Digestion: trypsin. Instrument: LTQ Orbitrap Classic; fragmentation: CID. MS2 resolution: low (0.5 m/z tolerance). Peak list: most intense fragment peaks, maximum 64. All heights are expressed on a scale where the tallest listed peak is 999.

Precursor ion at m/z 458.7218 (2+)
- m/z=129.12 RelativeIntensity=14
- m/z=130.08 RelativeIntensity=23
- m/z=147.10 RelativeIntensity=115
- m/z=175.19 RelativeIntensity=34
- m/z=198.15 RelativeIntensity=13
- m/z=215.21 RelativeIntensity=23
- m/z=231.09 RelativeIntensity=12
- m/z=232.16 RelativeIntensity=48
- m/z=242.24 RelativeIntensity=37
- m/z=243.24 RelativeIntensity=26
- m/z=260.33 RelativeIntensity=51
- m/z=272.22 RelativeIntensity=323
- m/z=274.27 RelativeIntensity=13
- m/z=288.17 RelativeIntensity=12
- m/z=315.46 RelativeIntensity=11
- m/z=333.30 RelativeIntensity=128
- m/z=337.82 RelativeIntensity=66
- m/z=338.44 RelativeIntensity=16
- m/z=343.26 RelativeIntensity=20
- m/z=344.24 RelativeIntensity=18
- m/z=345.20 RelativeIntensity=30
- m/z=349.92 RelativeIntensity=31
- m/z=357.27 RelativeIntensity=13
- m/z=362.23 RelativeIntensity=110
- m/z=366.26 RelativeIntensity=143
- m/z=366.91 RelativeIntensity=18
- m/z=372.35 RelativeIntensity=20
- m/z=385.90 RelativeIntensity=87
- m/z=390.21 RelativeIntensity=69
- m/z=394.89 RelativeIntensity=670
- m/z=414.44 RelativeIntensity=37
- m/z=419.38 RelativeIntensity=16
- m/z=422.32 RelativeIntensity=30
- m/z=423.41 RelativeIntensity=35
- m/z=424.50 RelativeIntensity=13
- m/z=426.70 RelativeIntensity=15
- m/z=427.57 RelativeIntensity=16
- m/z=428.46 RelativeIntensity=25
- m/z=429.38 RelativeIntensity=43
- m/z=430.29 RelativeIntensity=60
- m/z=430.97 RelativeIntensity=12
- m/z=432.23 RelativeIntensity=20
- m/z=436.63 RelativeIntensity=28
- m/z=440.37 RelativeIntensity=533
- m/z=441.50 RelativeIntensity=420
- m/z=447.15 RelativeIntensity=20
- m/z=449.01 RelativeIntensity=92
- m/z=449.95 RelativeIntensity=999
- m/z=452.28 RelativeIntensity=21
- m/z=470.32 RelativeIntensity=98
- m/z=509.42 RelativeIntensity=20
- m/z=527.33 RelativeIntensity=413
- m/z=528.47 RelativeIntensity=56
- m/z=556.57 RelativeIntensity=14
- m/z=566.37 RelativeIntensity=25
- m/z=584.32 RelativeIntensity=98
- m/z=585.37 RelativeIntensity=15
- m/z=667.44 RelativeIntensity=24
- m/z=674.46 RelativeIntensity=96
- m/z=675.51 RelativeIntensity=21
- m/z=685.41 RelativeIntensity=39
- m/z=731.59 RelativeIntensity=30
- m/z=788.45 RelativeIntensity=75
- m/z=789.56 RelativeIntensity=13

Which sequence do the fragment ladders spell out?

A neutral mass of 915.429 Da follows from the precursor at m/z 458.7218 with charge 2+.

y ions read from the C-terminal end; the starting point is water plus a proton (19.018):
y1 175.19: +156.17 = R
y2 232.16: +56.97 = G
y3 333.30: +101.14 = T
y4 470.32: +137.02 = H
y5 527.33: +57.01 = G
y6 674.46: +147.13 = F
y ion 788.45: +113.99 = maybe N, or G + G
Last y ion to MH+: 127.99 = a gap that may be K/Q, or A + G (this step gives no order)

b ladder from the N-terminus, baseline proton = 1.007:
b ion 390.21: +389.20 = a gap (residues unknown)
b ion 584.32: +194.11 = a gap that may be G + H, or P + P (this step gives no order)
b ion 685.41: +101.09 = T
Interval from the last b ion to the full peptide (MH+ less H2O): 213.02 = a gap that may be G + R, or N + V (this step gives no order)

These singly charged ions give only part of the sequence: (127.99 Da)(113.99 Da)FGHTGR.

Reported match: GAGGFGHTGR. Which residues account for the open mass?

Gap 127.99 -> GA (128.059)
Gap 113.99 -> GG (114.043)
Total: 915.431 Da calculated, 915.429 Da from the precursor.

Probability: 0.99
Fragment matches: 175.19 y1; 232.16 y2; 333.30 y3; 337.82 y6(2+); 362.23 a5; 366.26 y7(2+); 385.90 y8-H2O(2+); 390.21 b5; 394.89 y8(2+); 429.38 b6-H2O; 449.95 precursor-H2O(2+); 452.28 y4-H2O; 470.32 y4; 527.33 y5; 528.47 y5 isotope; 566.37 b7-H2O; 584.32 b7; 585.37 b7 isotope; 667.44 b8-H2O; 674.46 y6; 675.51 y6 isotope; 685.41 b8; 788.45 y8; 789.56 y8 isotope